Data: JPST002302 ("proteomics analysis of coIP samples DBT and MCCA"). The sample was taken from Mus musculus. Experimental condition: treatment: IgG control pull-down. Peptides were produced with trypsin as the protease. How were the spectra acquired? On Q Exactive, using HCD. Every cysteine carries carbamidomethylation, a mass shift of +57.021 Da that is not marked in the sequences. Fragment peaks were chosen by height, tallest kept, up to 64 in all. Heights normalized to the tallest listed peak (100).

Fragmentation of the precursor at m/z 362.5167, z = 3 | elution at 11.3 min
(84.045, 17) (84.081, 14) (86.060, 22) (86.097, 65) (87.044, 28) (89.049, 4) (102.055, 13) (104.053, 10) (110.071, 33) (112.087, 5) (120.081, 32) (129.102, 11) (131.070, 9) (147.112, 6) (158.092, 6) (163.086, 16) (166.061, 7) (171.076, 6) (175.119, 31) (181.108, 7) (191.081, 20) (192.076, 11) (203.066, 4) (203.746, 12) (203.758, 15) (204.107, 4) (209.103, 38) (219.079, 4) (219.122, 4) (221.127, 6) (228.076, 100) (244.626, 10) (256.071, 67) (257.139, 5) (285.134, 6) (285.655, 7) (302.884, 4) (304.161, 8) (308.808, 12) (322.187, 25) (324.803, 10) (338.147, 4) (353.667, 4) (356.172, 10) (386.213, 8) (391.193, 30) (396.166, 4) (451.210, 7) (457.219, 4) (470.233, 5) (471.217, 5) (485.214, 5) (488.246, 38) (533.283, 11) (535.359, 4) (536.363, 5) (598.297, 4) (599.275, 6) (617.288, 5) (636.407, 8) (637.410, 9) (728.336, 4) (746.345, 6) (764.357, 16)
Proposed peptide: LAHFEPSQ[+0.9840]R
Assignment confidence: secure
Other possibilities: none close
PTMs: deamidation on Q8
Error: -1.7 ppm
Share of listed intensity explained: 42%
Backbone bonds with an ion: 7 of 8
Organism: Mus musculus
Precursor neutral mass: 1084.528 Da
Residues the ladder does not order: L1-A2
Peak identities: y1 +R 175.119 | y2 +Q[+0.9840] 304.161 | y3 +S 391.193 | y4 +P 488.246 | y4++ 244.626 | y5 +E 617.288 | y6 +F 764.357 | y7++ +H 451.210 | b3 +LAH 322.187 | b5 +FE 598.297 | y1-NH3 158.092 | y4-H2O 470.233 | y4-NH3 471.217 | y5-H2O 599.275 | y6-H2O 746.345 | internal-AHF 356.172 | internal-AHFE 485.214 | Imm-E-H2O 84.045 | Imm-L/I 86.097 | Imm-E 102.055 | Imm-H 110.071 | Imm-R-NH3 112.087 | Imm-F 120.081